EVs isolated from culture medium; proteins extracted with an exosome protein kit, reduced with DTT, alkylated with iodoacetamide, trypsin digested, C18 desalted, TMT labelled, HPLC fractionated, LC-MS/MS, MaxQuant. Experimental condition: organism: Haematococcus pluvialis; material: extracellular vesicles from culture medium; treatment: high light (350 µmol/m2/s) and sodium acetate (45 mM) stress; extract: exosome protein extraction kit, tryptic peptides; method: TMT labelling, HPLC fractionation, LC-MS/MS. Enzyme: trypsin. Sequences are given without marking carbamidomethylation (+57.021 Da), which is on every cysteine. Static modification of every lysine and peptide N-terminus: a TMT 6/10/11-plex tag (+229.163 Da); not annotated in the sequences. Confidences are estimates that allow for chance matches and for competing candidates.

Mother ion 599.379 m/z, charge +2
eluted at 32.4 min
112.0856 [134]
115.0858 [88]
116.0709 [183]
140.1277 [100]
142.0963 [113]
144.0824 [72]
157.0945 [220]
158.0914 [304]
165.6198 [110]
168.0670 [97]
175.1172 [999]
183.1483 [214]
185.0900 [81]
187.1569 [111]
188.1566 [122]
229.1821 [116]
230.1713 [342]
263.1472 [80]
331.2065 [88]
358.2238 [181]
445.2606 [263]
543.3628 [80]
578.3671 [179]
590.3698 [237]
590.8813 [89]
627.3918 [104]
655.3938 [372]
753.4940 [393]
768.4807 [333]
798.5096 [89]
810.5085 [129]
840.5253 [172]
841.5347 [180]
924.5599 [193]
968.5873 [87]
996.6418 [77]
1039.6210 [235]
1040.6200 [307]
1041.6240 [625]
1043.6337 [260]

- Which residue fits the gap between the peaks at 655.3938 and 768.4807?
  The spacing of 113.0869 matches leucine or isoleucine (L/I), whose residue mass is 113.0841.

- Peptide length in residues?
  Its length is 9 residues.

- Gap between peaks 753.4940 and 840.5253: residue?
  Observed 87.0313, residue mass 87.0320, matched to serine (S).

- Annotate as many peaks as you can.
  175.1172 = y1 +R | 331.2065 = y3 +GV | 543.3628 = y5 +LV | 753.4940 = y7 +PL | 840.5253 = y8 +S | 358.2238 = b1 +Q | 445.2606 = b2 +S | 655.3938 = b4 +PL | 768.4807 = b5 +L | 924.5599 = b7 +VG | 158.0914 = y1-NH3 | 590.3698 = prec-H2O^2 | 157.0945 = int. VG | 185.0900 = int. SP | 112.0856 = R-NH3 immonium | 841.5347 = y8+i

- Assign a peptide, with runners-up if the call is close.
  1) QSPLLVGVR - confident

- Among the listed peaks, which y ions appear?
  y1, y3, y5, y7 and y8.

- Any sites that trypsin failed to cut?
  No missed cleavages.

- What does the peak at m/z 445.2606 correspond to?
  At m/z 445.2606 the ion is b2, which denotes the first 2 residues (QS), charge 1+.

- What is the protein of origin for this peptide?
  Thylakoid membrane protein (HaLaN_28079, A0A6A0A9L5, Haematococcus lacustris), residues 224 to 232 (shared; other genes: 2).